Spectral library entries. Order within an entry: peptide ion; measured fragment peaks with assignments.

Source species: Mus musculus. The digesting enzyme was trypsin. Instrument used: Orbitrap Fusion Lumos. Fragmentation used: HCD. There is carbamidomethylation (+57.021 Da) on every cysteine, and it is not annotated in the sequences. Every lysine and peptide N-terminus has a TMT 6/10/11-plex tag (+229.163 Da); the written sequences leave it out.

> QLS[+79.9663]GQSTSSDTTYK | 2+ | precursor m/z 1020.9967
110.071 | 4
138.055 | 29
156.123 | 3
158.092 | 3
167.081 | 4
168.065 | 6
173.150 | 8
175.119 | 9
175.156 | 4
176.160 | 6
178.226 | 23
186.076 | 4
186.153 | 6
188.160 | 6
204.087 | 6
230.170 | 100 cleaved tag
247.197 | 7
248.181 | 9
301.208 | 7
313.244 | 3
330.234 | 22 a1
344.250 | 3
358.229 | 44 b1
372.245 | 6
376.276 | 30 y1
443.319 | 4 a2
471.313 | 11 b2
539.340 | 14 y2
540.336 | 18 b3-98
543.327 | 3
558.345 | 5
597.356 | 4 b4-98
640.388 | 11 y3
645.409 | 3
662.323 | 3
697.417 | 5
723.423 | 3 y4-18
725.417 | 8 b5-98
741.436 | 21 y4
812.446 | 3 b6-98
856.461 | 4 y5
940.991 | 3
943.496 | 7 y6
949.994 | 5
963.002 | 4
963.494 | 6
972.010 | 35 p-98^2+
981.015 | 11
1012.513 | 4 y7-18
1030.527 | 6 y7
1069.552 | 3
1131.576 | 5 y8
1182.584 | 3
1202.589 | 10 b10-98
1218.613 | 7 y9
1288.554 | 3
1303.629 | 4 b11-98
1329.631 | 3 y10-17
1403.684 | 6 y11
1472.713 | 7 y12-98
1490.715 | 3
1529.730 | 4
1585.789 | 10 y13-98
1785.888 | 7
Confidence: 0.99

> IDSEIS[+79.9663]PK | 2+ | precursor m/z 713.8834
110.071 | 13
120.081 | 5
136.076 | 7
155.081 | 3
167.081 | 4
169.097 | 3
173.150 | 9
175.119 | 14
175.156 | 4
178.226 | 18
186.153 | 4
188.159 | 4
230.113 | 4
230.170 | 85 cleaved tag
248.181 | 23
272.172 | 4
313.244 | 4
315.259 | 11 a1
317.203 | 6
343.254 | 10 b1
367.229 | 3
369.225 | 3
376.276 | 19 y1
400.725 | 4
416.272 | 4
433.298 | 4
438.247 | 4
458.282 | 29 b2
473.329 | 44 y2
485.292 | 3
500.284 | 4
503.303 | 11
542.351 | 4 y3-98
544.293 | 5
545.314 | 7 b3
570.347 | 4
615.838 | 11
624.843 | 10
633.848 | 3
643.361 | 3
646.363 | 10 a4
655.435 | 9 y4-98
655.892 | 6
657.377 | 14
664.895 | 100 p-98^2+
673.901 | 40
674.357 | 20 b4
756.447 | 4
778.431 | 3
787.441 | 7 b5
805.451 | 3
856.463 | 24 b6-98
871.510 | 13 y6-98
874.472 | 10
945.512 | 4
986.537 | 9 y7-98
1099.618 | 5
1170.656 | 4
1171.660 | 10
1172.656 | 11
1173.664 | 15
1174.664 | 17
1191.677 | 3
1192.685 | 3
Confidence: 0.99

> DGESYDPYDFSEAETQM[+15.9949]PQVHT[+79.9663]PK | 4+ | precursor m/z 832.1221
110.071 | 4 Imm-H
120.081 | 14 Imm-F
136.076 | 11 Imm-Y
178.227 | 6
199.071 | 3 internal ES-18
201.087 | 4 internal EA
212.103 | 3 internal TQ-18
217.082 | 4 internal ES
226.119 | 4 internal PQ
230.113 | 5 internal TQ
230.170 | 23 cleaved tag
233.128 | 11 internal PY-28
235.108 | 7 internal FS
248.181 | 9
261.123 | 3 internal PY
279.098 | 4 internal YD
288.119 | 3 internal SEA
325.187 | 3 internal PQV
332.125 | 3
341.145 | 3
345.197 | 4 b1
347.216 | 3 y4-98^2+
376.150 | 31 internal YDP
376.276 | 10 y1
396.205 | 2 y4^2+
463.308 | 6
473.329 | 53 y2
491.178 | 5 internal DPYD
497.221 | 2
509.306 | 6 y7-98^2+
531.262 | 14 b3
544.624 | 3
545.285 | 4
556.366 | 9 y3-98
558.295 | 8 y7^2+
590.299 | 4 a4
600.282 | 6 b4-18
618.294 | 17 b4
631.813 | 3 y8^2+
663.425 | 3
665.377 | 3
680.348 | 3
693.425 | 15 y4-98
711.436 | 3
727.643 | 3
753.362 | 6 a5
763.348 | 3 b5-18
765.419 | 2
773.772 | 2
781.357 | 14 b5
807.908 | 3
824.399 | 4
829.935 | 2
873.453 | 3
878.373 | 4 b6-18
883.776 | 4
895.384 | 3
896.384 | 100 b6
1017.604 | 12 y7-98
1035.615 | 4
1115.583 | 4 y7
1128.508 | 3 a8
1156.497 | 5 b8
1271.527 | 21 b9
Confidence: 0.99

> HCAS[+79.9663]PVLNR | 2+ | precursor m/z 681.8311
110.071 | 9 Imm-H
112.051 | 6
112.087 | 7 Imm-R-17
136.062 | 6
152.057 | 5
155.126 | 5
156.123 | 5
158.092 | 7 y1-17
173.149 | 15
175.119 | 42 y1
176.160 | 8
178.224 | 45
186.153 | 8
188.160 | 6
230.170 | 97 cleaved tag
248.181 | 24
272.135 | 13 y2-17
289.162 | 10 y2
315.203 | 7
334.163 | 9 b4-98^2+
339.234 | 13 a1
364.118 | 24
365.126 | 6
367.229 | 24 b1
368.194 | 5
368.692 | 12
376.276 | 9
382.689 | 7 b5-98^2+
385.220 | 10 y3-17
402.246 | 13 y3
407.137 | 12
418.226 | 19
527.260 | 22 b2
598.297 | 11 b3
598.368 | 57 y5
609.647 | 7
610.865 | 5
623.873 | 5
624.332 | 6
632.843 | 96 p-98^2+
641.808 | 5
641.848 | 100
641.883 | 13
643.006 | 9
649.008 | 5
667.319 | 47 b4-98
667.385 | 7 y6-98
685.332 | 9
738.427 | 9 y7-98
835.442 | 7
863.441 | 15 b6-98
881.451 | 7
898.458 | 24 y8-98
916.466 | 14
976.517 | 6 b7-98
1035.517 | 11
1053.527 | 10
1089.529 | 6
1090.553 | 6
1106.549 | 11
1107.552 | 24
1109.565 | 22
1125.564 | 10
1127.573 | 10
Confidence: 0.99